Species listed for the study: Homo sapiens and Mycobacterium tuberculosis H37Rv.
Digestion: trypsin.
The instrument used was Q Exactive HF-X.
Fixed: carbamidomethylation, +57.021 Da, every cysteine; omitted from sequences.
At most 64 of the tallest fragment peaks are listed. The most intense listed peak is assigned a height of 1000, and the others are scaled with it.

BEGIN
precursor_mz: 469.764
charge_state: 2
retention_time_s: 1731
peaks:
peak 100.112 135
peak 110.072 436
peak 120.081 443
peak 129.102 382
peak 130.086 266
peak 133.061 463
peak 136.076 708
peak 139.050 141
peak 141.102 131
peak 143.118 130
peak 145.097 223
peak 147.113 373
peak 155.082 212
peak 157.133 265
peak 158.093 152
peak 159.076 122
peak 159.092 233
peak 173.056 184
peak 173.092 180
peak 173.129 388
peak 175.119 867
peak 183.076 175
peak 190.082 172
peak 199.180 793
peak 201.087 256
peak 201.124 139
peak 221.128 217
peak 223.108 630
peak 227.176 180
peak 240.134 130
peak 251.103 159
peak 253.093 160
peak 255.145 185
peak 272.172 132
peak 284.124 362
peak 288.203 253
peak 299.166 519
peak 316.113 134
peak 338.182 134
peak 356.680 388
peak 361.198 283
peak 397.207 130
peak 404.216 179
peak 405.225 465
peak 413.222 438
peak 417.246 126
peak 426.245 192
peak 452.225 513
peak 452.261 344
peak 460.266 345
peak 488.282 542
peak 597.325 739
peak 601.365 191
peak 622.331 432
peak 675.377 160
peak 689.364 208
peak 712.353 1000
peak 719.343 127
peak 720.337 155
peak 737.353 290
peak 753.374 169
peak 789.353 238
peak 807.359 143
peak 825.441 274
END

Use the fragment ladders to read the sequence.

Precursor neutral mass is 937.513 Da (m/z 469.764, charge state 2+).

Reading from the C-terminal end, the y series starts at water plus a proton (19.018):
y1 175.119: +156.101 = R
y2 361.198: +186.079 = W
y3 460.266: +99.068 = V
y4 597.325: +137.059 = H
y5 712.353: +115.028 = D
y6 825.441: +113.088 = L/I
From: last y ion; to: whole peptide (MH+); difference: 113.08 = L/I

ILDHVWR is the matched peptide, and its calculated mass is 937.513 Da. Telling L from I takes more than these masses.

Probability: 0.99
Identified fragments: 110.072 [H immonium]; 158.093 [y1-NH3]; 159.092 [W immonium]; 175.119 [y1]; 199.180 [a2]; 227.176 [b2]; 240.134 [b4 2+]; 299.166 [y4 2+]; 356.680 [y5 2+]; 361.198 [y2]; 404.216 [y6-H2O 2+]; 413.222 [y6 2+]; 460.266 [y3]; 597.325 [y4]; 712.353 [y5]; 825.441 [y6]